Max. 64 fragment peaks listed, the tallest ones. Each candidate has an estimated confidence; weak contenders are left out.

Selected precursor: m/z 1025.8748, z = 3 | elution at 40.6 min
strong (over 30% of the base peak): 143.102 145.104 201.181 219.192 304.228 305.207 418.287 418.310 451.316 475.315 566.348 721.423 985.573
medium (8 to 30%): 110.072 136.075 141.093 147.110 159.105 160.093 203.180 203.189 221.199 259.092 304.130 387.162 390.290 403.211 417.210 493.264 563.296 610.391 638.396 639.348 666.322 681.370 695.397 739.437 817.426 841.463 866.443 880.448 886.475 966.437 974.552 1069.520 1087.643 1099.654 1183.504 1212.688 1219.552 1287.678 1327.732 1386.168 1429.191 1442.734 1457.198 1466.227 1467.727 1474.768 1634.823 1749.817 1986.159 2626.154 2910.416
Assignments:
451.316	y1
566.348	y2
681.370	y3
1287.678	y8
475.315	b2
739.437	b4
985.573	b6
1212.688	b8
1327.732	b9
1442.734	b10
721.423	b4-H2O
610.391	a3
387.162	int(WAE)
110.072	immonium H
136.075	immonium Y
Shortlist:
1) [iTRAQ8plex]-LGYTFVNIDDC[Carbamidomethyl]WAELHRDDK[iTRAQ8plex] (0.99)
Modifications: an iTRAQ 8-plex tag on the N-terminus, carbamidomethylation on C11 and an iTRAQ 8-plex tag on K20; Calculated monoisotopic mass: 3074.5381 Da; Precursor mass error: +20.9 ppm; Explained intensity: 25%

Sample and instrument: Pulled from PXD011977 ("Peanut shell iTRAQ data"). The sample originates from Arachis hypogaea. Conditions of this sample: run type: fraction series; material: shell; extract: high-pH reversed-phase peptide fraction; itraq channels: mixed treatment conditions. The protease used was trypsin. The instrument was TripleTOF 5600.